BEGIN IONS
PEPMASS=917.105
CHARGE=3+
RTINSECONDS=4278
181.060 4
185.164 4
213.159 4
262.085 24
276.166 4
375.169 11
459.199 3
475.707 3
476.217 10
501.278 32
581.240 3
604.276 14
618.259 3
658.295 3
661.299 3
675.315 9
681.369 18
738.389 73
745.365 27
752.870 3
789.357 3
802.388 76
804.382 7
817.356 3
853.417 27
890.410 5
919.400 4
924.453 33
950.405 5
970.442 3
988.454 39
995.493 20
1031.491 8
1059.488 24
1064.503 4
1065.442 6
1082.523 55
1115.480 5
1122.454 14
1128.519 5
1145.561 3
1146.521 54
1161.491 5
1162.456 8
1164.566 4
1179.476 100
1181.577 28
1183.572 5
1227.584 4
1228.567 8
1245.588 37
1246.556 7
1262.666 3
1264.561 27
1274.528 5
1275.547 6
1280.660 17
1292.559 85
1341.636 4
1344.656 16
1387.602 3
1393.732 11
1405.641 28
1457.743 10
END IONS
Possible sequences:
- NMITGAAQM(diox)DGGILVVSAADGPM(ox)PQTR	possible, 55%
- NM(diox)ITGAAQMDGGILVVSAADGPM(ox)PQTR	unlikely, 30%
Protein match: Elongation factor Tu (tuf, P64028) | Residues: 91-117 | Species: Staphylococcus aureus
Matched peaks for the leading candidate: 1179.476 = b12, 1292.559 = b13, 802.388 = y7, 738.389 = y7-CH4SO, 1082.523 = y11-CH4SO, 1146.521 = y11, 988.454 = y9, 1245.588 = y12, 924.453 = y9-CH4SO, 501.278 = y4, 1405.641 = b14, 1264.561 = a13, 745.365 = y6, 853.417 = y8-CH4SO, 1059.488 = y10, 995.493 = y10-CH4SO, 681.369 = y6-CH4SO, 1280.660 = y13-CH4SO, 1344.656 = y13, 1122.454 = b11, 1457.743 = y14, 1162.456 = b12-NH3, 1228.567 = y12-NH3, 1065.442 = b10, 1128.519 = y11-H2O, 950.405 = b9, 276.166 = y2, 185.164 = internal LV-CO, 213.159 = internal LV, 1227.584 = y12-H2O, 970.442 = y9-H2O

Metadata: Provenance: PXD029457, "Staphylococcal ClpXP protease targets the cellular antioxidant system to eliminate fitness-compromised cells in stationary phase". organism=Staphylococcus aureus. The proteins underwent trypsin digestion. Acquisition instrument: Orbitrap Fusion Lumos.